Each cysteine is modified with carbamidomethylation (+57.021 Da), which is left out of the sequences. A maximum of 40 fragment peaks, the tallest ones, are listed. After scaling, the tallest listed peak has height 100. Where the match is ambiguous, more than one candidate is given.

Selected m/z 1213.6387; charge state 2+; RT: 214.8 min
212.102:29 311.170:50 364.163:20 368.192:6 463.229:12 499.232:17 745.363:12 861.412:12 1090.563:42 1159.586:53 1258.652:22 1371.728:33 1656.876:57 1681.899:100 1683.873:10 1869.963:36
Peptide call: VFPNVGMPNVLVGLQGNQVVGCK
ID confidence: 90%
Theoretical neutral mass: 2425.2610 Da
Precursor error: +0.8 ppm
Share of listed intensity explained: 87%
Backbone bonds with an ion: 9 of 22
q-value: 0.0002
Protein: Ubiquinol--cytochrome c reductase, cytochrome c1 (petC, Q88N93)
Protein positions: 143-165
Taxon: Pseudomonas putida
Observed mass: 2425.263 Da
Matched peaks: 212.102 PN internal | 311.170 PNV internal | 364.163 y3 | 368.192 PNVG internal | 463.229 y4 | 499.232 PNVGM internal | 745.363 b7 | 861.412 y8 | 1090.563 y21²⁺ | 1159.586 y11 | 1258.652 y12 | 1371.728 y13 | 1681.899 y16 | 1869.963 y18

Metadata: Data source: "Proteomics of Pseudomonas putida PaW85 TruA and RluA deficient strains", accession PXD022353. Organism(s): Pseudomonas putida KT2440. The sample: strain: PaW85 (KT2440 isogenic); material: whole cells; genotype: rluA deletion; medium: M9 glucose + casamino acids; time: mid-log phase. The proteins had been digested by trypsin. The peptides were measured on LTQ Orbitrap XL.